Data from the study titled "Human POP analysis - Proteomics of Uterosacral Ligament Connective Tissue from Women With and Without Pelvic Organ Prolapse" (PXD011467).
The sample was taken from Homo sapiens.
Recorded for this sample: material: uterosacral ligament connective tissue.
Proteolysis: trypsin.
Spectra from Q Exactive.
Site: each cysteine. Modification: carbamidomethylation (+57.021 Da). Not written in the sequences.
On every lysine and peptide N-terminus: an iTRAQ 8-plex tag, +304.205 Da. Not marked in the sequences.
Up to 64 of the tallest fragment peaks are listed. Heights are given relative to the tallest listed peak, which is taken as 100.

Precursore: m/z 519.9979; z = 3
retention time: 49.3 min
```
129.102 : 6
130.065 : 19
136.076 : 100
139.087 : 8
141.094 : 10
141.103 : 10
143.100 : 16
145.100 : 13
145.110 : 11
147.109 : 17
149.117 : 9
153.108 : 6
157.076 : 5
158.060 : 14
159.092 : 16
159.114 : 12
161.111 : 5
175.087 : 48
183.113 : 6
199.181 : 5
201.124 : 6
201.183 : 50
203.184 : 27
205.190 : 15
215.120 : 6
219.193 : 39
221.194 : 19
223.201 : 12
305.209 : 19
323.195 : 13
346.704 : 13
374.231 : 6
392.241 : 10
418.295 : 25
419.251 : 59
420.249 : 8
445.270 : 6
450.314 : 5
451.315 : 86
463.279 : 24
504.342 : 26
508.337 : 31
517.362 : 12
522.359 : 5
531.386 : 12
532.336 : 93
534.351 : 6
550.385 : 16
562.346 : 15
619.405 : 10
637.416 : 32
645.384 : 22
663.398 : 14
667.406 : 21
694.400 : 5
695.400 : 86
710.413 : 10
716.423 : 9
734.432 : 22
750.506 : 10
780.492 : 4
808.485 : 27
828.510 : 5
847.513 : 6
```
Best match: NLYIISVK - 0.99
Modified residues: only the fixed ones
Molecular formula: C59[13C]14H124N16[15N]2O18
Monoisotopic mass: 1556.9751 Da
Precursor error: -2.1 ppm
Cleavages seen: 7 of 7
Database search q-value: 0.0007
Residues the ladder does not order: none
Annotation: 451.315 (y1); 550.385 (y2); 637.416 (y3); 750.506 (y4); 419.251 (b1); 532.336 (b2); 695.400 (b3); 808.485 (b4); 619.405 (y3-18); 504.342 (a2); 667.406 (a3); 780.492 (a4); 183.113 (internal-IS-18); 201.124 (internal-IS); 136.076 (immonium Y); 305.209 (cleaved tag)